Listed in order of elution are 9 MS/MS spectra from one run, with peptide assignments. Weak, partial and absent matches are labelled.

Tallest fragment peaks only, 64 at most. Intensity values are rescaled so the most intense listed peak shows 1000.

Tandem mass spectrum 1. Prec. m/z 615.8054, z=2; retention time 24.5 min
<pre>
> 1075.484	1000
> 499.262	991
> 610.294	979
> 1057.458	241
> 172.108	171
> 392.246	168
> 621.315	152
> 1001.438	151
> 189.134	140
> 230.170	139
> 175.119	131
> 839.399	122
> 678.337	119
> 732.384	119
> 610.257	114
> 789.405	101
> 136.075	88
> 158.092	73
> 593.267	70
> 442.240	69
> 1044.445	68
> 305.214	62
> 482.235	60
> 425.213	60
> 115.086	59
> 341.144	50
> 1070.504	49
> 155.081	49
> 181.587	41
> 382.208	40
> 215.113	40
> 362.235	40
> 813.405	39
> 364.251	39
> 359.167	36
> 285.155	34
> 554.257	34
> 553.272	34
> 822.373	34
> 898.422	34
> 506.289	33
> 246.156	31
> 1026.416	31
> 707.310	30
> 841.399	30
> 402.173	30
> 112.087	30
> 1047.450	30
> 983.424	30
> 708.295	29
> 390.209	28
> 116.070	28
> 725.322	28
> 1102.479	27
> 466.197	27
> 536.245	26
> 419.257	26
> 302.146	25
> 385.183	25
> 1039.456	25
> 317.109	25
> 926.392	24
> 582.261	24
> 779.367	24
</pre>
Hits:
#1 [+304.2071]-GGSDGYGSGR[+14.0157] (0.80)
#2 something else (0.20)
Identified fragments:
136.075  Imm-Y
172.108  y1-NH3
189.134  y1
246.156  y2
305.214  whole tag
317.109  int. GSDG
362.235  b1
390.209  y4
419.257  b2
506.289  b3
536.245  y5-NH3
553.272  y5
593.267  y6-NH3
610.294  y6
621.315  b4
678.337  b5
707.310  y7-H2O
708.295  y7-NH3
725.322  y7
813.405  a6
841.399  b6
898.422  b7

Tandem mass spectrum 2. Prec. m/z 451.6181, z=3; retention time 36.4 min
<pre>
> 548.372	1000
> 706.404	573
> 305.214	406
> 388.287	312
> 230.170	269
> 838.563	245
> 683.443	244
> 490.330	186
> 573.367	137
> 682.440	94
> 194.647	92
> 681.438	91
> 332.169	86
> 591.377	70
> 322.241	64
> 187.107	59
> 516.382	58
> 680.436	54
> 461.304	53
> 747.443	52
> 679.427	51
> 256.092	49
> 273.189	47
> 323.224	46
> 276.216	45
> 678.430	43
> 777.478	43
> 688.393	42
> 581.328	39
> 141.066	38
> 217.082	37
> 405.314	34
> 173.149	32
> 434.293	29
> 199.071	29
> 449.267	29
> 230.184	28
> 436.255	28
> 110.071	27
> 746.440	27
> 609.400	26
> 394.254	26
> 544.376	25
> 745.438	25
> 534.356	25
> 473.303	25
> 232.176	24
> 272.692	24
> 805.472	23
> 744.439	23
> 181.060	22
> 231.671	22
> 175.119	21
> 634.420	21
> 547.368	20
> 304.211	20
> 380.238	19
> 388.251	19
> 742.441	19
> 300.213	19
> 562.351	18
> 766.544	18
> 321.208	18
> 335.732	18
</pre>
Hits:
#1 K[+304.2071]GTDVPK[+304.2071] (0.40)
#2 [+304.2071]-KGTDVPK[+304.2071] (0.05)
#3 something else (0.55)
Identified fragments under the best match:
305.214  whole tag
405.314  a1
434.293  y1-NH3
473.303  b2-NH3
490.330  b2
548.372  y2
573.367  b3-H2O
591.377  b3
688.393  b4-H2O
706.404  b4
745.438  y4-NH3
777.478  a5
805.472  b5

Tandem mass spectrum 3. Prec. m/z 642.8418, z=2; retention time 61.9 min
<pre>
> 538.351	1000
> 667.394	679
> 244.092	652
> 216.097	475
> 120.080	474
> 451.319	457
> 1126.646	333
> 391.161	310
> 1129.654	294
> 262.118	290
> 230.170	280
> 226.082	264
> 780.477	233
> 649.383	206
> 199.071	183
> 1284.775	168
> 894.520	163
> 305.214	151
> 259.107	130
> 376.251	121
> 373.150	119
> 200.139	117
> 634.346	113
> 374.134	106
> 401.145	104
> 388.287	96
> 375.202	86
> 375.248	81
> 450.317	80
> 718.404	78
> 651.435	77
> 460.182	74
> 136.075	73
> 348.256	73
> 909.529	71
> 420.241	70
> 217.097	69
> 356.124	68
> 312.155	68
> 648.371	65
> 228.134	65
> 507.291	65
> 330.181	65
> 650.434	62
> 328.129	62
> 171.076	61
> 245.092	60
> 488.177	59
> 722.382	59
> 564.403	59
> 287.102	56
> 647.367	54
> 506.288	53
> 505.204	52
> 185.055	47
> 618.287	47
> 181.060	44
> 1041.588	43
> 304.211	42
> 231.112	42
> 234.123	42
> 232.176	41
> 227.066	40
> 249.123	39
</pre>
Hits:
#1 NEFNLESK[+304.2071] (0.99)
Molecular formula: C50[13C]7H90N12[15N]2O19
Error: +0.6 ppm
Backbone bonds with an ion: 6 of 7
Identified fragments:
120.080  Imm-F
200.139  int. NL-CO
216.097  a2
226.082  b2-H2O
227.066  b2-NH3
228.134  int. NL
234.123  int. FN-CO
244.092  b2
262.118  int. FN
305.214  whole tag
373.150  b3-H2O
374.134  b3-NH3
375.202  int. FNL
391.161  b3
451.319  y1
488.177  b4-NH3
505.204  b4
538.351  y2
618.287  b5
649.383  y3-H2O
667.394  y3
780.477  y4
894.520  y5
1041.588  y6

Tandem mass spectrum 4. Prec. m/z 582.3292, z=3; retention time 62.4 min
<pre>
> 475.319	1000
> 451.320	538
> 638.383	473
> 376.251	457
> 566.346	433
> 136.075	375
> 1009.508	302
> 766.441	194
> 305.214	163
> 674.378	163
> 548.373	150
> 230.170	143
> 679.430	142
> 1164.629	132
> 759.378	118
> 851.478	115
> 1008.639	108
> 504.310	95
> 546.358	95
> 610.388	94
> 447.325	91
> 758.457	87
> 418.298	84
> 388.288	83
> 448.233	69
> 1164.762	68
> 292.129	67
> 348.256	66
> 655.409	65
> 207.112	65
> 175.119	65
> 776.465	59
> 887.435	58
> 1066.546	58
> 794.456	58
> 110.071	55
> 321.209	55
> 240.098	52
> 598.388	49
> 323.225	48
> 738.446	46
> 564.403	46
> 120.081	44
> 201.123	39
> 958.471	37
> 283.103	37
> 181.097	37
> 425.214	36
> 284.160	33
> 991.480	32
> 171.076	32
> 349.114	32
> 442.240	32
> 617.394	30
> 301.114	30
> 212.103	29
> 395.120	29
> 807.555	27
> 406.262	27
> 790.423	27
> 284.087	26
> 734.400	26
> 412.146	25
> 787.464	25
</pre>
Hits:
#1 [+304.2071]-AVYQQGDLDK[+304.2071] (0.99)
Molecular formula: C65[13C]14H127N15[15N]4O24
Error: +0.3 ppm
Backbone bonds with an ion: 9 of 9
Peptide ends: one end was not made by the enzyme
Identified fragments:
136.075  Imm-Y
292.129  int. YQ
301.114  int. QGD
305.214  whole tag
348.256  a1
376.251  b1
447.325  a2
451.320  y1
475.319  b2
566.346  y2
610.388  a3
638.383  b3
679.430  y3
738.446  a4
766.441  b4
794.456  y4
851.478  y5
1066.546  b7

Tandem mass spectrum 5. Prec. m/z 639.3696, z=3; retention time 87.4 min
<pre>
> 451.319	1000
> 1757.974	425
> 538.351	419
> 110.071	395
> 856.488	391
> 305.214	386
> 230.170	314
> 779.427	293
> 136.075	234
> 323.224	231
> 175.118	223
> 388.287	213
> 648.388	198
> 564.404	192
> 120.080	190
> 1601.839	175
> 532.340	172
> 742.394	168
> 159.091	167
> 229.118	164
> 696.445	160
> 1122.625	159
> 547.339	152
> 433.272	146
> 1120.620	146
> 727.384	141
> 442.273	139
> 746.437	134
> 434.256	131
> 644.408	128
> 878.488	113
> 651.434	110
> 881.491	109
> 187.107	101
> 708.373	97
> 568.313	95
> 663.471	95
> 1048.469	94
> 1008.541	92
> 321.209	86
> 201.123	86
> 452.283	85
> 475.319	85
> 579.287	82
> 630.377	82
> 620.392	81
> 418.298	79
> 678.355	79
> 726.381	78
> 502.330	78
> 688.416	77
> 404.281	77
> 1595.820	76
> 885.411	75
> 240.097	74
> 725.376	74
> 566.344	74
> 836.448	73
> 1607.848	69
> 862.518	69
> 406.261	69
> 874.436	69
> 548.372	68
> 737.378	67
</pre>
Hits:
#1 [+304.2071]-EITMVEQQISK[+304.2071] with an M+2 precursor (0.99)
Molecular formula: C71[13C]14H146N16[15N]4O26S
Backbone bonds with an ion: 8 of 10
Identified fragments:
305.214  whole tag
406.261  a1
434.256  b1
451.319  y1
538.351  y2
547.339  b2
620.392  a3
630.377  b3-H2O
648.388  b3
651.434  y3
779.427  b4
878.488  b5

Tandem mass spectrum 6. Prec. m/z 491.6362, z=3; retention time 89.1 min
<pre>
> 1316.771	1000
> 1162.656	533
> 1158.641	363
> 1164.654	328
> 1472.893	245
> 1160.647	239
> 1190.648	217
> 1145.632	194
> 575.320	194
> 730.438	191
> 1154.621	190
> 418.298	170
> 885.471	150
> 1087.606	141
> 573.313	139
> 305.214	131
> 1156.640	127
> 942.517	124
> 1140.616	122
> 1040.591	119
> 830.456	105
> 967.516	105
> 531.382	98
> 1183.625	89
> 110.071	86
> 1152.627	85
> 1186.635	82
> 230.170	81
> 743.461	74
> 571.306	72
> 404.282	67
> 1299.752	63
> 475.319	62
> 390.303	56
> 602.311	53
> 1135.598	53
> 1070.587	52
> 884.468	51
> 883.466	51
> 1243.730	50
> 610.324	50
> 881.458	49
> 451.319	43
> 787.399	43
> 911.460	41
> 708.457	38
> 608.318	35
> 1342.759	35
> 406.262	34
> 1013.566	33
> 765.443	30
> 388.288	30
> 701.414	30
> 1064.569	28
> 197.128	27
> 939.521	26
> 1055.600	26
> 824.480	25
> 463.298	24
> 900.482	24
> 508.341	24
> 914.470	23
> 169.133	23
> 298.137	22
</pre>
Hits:
#1 [+304.2071]-LIPDSIGK[+304.2071] with a sodium ion in place of a proton (+21.982 Da); the site is not settled (0.40)
#2 something else (0.60)
Identified fragments:
305.214  whole tag
390.303  a1
418.298  b1
451.319  y1
508.341  y2
531.382  b2
708.457  y4
765.443  b4
942.517  y6
1055.600  y7
1472.893  precursor

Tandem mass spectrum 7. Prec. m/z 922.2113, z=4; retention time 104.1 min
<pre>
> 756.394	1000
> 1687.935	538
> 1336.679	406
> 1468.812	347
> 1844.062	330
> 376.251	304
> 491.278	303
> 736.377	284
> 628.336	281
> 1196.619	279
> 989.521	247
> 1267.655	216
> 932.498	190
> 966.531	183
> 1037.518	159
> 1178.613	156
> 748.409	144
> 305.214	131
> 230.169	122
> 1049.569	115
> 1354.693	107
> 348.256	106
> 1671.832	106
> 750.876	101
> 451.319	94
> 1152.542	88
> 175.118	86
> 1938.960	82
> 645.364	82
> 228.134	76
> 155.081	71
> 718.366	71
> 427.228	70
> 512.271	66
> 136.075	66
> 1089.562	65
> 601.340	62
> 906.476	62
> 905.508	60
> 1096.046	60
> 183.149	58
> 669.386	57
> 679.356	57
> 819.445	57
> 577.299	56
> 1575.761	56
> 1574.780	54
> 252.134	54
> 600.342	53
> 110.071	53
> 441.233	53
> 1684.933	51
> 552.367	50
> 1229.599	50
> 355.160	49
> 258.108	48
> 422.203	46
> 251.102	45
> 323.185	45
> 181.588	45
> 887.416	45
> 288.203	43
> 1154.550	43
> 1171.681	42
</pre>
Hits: no reliable match

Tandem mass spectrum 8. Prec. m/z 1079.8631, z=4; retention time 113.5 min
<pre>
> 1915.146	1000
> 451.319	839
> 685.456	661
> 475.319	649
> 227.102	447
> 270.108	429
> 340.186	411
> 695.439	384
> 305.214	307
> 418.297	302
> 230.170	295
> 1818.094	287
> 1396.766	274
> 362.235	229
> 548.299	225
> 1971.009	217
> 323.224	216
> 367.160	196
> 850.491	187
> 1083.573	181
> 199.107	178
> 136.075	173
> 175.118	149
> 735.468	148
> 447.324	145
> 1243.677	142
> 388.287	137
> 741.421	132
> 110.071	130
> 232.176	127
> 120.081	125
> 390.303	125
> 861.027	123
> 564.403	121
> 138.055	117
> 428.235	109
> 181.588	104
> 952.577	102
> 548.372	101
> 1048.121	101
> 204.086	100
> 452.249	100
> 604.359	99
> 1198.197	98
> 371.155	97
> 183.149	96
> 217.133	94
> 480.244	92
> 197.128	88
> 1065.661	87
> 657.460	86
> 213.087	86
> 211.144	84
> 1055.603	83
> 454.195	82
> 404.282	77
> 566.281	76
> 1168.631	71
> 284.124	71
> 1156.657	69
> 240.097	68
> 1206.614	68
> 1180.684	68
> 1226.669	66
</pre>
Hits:
#1 [+304.2071]-GIPLPTGDTSPEPELLPGDPLPPPK[+304.2071]EVIN[+0.9840]GNIK[+304.2071] with an M+1 precursor (0.90)
Molecular formula: C178[13C]21H323N39[15N]6O59
Backbone bonds with an ion: 13 of 32
Identified fragments:
270.108  int. PGD
305.214  whole tag
340.186  int. PEL
362.235  b1
367.160  int. PGDP
371.155  int. PTGD
447.324  a2
451.319  y1
475.319  b2
480.244  int. PGDPL
564.403  y2
566.281  int. PEPEL
657.460  a4
685.456  b4
735.468  y4
850.491  y5
861.027  y10^2
952.577  int. PPPK[+304.2071]EV
1055.603  b8
1156.657  b9
1243.677  b10
1818.094  y11
1915.146  y12

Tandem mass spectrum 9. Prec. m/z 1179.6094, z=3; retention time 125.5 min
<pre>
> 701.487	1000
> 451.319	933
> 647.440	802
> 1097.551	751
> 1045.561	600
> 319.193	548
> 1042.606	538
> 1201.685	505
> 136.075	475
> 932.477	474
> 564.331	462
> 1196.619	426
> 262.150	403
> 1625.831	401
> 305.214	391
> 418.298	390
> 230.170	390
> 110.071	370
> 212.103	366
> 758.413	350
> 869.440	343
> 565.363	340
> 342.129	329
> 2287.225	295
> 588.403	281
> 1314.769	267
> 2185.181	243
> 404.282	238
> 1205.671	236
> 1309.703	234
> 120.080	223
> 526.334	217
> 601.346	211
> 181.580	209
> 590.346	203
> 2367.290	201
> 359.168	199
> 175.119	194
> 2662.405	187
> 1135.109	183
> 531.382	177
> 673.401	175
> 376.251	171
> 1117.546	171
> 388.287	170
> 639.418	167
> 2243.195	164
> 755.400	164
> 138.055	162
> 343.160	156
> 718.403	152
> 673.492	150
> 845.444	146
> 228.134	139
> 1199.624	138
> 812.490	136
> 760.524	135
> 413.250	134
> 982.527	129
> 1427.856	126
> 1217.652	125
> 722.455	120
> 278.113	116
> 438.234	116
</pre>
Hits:
#1 [+304.2071]-LLGLPEDYLYGQ[+0.9840]STSYLTYNDFINK[+304.2071] (0.50)
#2 [+304.2071]-LLGLPEDYLYGQSTSYLTYNDFINK[+304.2071] with an M+1 precursor (0.35)
#3 [+304.2071]-LLGLPEDYLYGQSTSYLTYN[+0.9840]DFINK[+304.2071] (0.05)
Identified fragments under the best match:
120.080  Imm-F
136.075  Imm-Y
305.214  whole tag
342.129  int. PED
418.298  b1
451.319  y1
531.382  b2
565.363  y2
588.403  b3
673.492  a4
701.487  b4
1042.606  b7
1205.671  b8
1217.652  y7

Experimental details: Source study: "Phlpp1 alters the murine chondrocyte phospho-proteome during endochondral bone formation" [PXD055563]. Material from Mus musculus was analysed. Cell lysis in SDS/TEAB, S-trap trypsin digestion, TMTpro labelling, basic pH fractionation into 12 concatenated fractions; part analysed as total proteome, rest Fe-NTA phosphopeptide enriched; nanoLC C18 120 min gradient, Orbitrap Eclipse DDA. Protein cleavage by trypsin.